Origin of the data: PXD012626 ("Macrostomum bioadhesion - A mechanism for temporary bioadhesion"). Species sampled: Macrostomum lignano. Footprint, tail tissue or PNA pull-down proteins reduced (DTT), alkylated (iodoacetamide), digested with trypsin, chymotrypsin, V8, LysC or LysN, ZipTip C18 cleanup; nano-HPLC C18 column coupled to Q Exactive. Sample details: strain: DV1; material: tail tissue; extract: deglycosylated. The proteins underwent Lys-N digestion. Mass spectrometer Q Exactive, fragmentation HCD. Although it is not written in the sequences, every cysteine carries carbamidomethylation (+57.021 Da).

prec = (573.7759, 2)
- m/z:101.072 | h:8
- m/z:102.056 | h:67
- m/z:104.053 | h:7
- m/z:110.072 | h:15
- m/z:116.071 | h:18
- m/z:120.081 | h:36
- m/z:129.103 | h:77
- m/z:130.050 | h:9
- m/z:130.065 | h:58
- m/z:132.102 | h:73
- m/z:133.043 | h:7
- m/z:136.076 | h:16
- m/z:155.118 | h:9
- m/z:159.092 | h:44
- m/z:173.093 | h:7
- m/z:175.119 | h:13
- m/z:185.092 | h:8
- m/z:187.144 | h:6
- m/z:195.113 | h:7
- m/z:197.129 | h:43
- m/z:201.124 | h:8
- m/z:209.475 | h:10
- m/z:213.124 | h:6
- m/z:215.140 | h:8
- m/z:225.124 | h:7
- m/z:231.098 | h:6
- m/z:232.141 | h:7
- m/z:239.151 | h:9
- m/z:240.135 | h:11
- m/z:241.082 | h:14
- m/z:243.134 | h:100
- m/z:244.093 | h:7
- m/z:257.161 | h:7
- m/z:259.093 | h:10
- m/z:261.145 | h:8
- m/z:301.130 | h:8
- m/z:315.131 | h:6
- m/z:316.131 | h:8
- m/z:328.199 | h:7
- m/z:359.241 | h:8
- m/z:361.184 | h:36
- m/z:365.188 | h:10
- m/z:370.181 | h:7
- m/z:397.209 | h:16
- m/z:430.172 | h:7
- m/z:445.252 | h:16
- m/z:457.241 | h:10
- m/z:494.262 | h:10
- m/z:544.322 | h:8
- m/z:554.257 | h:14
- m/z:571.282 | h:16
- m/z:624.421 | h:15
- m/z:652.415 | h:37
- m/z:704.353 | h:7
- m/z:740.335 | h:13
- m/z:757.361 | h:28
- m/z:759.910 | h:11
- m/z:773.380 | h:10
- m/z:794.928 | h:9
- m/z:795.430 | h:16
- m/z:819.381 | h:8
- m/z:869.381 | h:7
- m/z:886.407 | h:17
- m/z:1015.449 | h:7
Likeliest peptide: KQAENWEEL
Confidence in the match: 0.99
Runners-up: none found
Modified residues: none
Formula: C50H75N13O18
Calculated mass: 1145.5353 Da
Backbone bonds with an ion: 7 of 8
Observed mass: 1145.537 Da
Peak assignments: immonium Q = 101.072 | immonium E = 102.056 | y(1)+ = 132.102 | immonium W = 159.092 | b(2)-H2O+ = 239.151 | b(2)-NH3+ = 240.135 | y(2)-H2O+ = 243.134 | b(2)+ = 257.161 | y(2)+ = 261.145 | internal AEN = 315.131 | b(3)+ = 328.199 | b(6)-H2O++ = 370.181 | internal ENW = 430.172 | b(4)+ = 457.241 | b(5)-NH3+ = 554.257 | b(5)+ = 571.282 | b(6)-NH3+ = 740.335 | b(6)+ = 757.361 | b(7)-NH3+ = 869.381 | b(7)+ = 886.407 | b(8)+ = 1015.449